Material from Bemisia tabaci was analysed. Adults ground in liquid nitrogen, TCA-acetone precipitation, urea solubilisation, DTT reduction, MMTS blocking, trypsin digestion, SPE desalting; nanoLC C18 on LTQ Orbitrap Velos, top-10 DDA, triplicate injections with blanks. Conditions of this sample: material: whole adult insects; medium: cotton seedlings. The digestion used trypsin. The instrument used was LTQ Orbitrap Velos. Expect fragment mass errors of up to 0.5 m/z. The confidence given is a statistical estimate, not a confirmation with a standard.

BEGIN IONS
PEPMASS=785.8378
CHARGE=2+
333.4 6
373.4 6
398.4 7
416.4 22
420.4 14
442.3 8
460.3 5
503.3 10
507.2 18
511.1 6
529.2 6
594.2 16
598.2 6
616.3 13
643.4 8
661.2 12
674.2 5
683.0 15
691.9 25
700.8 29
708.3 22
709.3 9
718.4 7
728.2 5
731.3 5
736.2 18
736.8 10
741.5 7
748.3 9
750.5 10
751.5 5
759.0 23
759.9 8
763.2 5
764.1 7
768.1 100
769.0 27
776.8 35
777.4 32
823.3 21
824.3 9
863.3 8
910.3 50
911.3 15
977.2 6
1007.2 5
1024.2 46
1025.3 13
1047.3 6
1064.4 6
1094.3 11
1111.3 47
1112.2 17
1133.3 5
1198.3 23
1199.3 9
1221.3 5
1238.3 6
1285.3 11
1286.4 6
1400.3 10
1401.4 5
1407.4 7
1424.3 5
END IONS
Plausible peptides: {"VADSSSNSDNSSSWK": "99%"}
Monoisotopic mass: 1569.6543 Da | Matched intensity: 61% | Source protein: Cytochrome b5 (BEMITA_LOCUS7155, A0A9P0ADF2) | Protein positions: 96-110 | Taxon: Bemisia tabaci | Measured neutral mass: 1569.661 Da | Stretches of unproven order: W14-K15
Annotation: 910.3 = y8 | 1111.3 = y10 | 1024.2 = y9 | 776.8 = precursor-H2O²⁺ | 700.8 = y13²⁺ | 691.9 = y13-H2O²⁺ | 1198.3 = y11 | 708.3 = y6 | 823.3 = y7 | 736.2 = y14²⁺ | 507.2 = y4 | 1112.2 = y10 13C | 594.2 = y5 | 911.3 = y8 13C | 420.4 = y3 | 1025.3 = y9 13C | 661.2 = b7 | 1285.3 = y12 | 1094.3 = y10-NH3 | 1400.3 = y13 | 748.3 = b8 | 709.3 = y6 13C | 824.3 = y7 13C | 1199.3 = y11 13C | 643.4 = y12²⁺ | 863.3 = b9 | 1407.4 = b14-NH3 | 977.2 = b10 | 1286.4 = y12 13C | 529.2 = b6-H2O | 1064.4 = b11 | 1047.3 = b11-NH3 | 1238.3 = b13 | 460.3 = b5 | 1221.3 = b13-NH3 | 1133.3 = b12-H2O | 1401.4 = y13 13C | 731.3 = b8-NH3